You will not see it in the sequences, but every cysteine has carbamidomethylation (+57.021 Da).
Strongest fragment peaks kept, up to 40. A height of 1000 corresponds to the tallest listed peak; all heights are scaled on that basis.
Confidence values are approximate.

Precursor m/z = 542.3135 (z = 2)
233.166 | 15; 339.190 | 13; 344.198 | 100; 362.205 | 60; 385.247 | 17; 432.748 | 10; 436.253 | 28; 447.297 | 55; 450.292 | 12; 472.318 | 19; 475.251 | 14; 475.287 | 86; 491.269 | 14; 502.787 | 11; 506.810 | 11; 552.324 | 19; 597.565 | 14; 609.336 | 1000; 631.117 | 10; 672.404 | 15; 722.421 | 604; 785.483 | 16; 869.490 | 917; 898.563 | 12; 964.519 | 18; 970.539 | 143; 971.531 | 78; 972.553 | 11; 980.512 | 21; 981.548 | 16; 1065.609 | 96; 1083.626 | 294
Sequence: LTFLGK(+86.04)YR (prob. 90%)
Monoisotopic mass: 1082.6124 Da | Error: +0.0 ppm | Bonds covered: 5 of 7 | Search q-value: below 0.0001 | Protein's organism: Mus musculus | Observed mass: 1082.612 Da
Fragment matches:
y3	552.324
y4	609.336
y5	722.421
y6	869.490
y7	970.539
b3	362.205
b4	475.287
b3-H2O	344.198
a4	447.297
prec	1083.626
LGK(+86.04) internal	385.247

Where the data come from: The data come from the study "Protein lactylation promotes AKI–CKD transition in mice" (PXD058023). Sample from Mus musculus. The sample: material: kidney. enzyme=trypsin. Instrument of acquisition: timsTOF Pro. Multiply charged fragments may be listed at their singly charged m/z, since the data were charge-deconvoluted.